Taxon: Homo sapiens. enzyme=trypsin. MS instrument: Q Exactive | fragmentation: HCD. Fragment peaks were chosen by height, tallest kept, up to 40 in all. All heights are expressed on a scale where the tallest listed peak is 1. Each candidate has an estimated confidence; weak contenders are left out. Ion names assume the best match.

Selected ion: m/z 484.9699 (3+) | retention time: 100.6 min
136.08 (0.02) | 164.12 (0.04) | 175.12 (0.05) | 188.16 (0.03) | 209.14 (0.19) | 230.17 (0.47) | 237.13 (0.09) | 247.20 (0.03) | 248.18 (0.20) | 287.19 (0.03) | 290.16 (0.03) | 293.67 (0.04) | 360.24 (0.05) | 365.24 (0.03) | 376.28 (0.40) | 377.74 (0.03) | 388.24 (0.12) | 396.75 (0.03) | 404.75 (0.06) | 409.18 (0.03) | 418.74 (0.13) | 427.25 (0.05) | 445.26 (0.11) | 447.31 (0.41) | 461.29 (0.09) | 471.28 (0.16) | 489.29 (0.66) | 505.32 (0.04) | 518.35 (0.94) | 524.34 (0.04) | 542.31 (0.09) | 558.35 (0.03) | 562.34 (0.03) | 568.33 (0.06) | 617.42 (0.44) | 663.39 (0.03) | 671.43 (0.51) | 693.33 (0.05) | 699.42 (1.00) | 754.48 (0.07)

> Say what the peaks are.
- 376.28: y1 +K(+229.16)
- 447.31: y2 +A
- 518.35: y3 +A
- 617.42: y4 +V
- 754.48: y5 +H
- 377.74: y5^2
- 287.19: b1 +(+229.16)-G
- 388.24: b2 +T
- 489.29: b3 +T
- 699.42: b5 +PL
- 418.74: b6^2 +H
- 471.28: b3-H2O
- 568.33: b4-H2O
- 360.24: a2
- 461.29: a3
- 671.43: a5
- 209.14: internal HV-CO
- 237.13: internal HV
- 230.17: cleaved tag

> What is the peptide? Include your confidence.
(+229.16)-GTTPLHVAAK(+229.16)
P(correct): 0.99

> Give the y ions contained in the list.
y1, y2, y3, y4 and y5.

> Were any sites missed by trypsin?
No missed cleavages.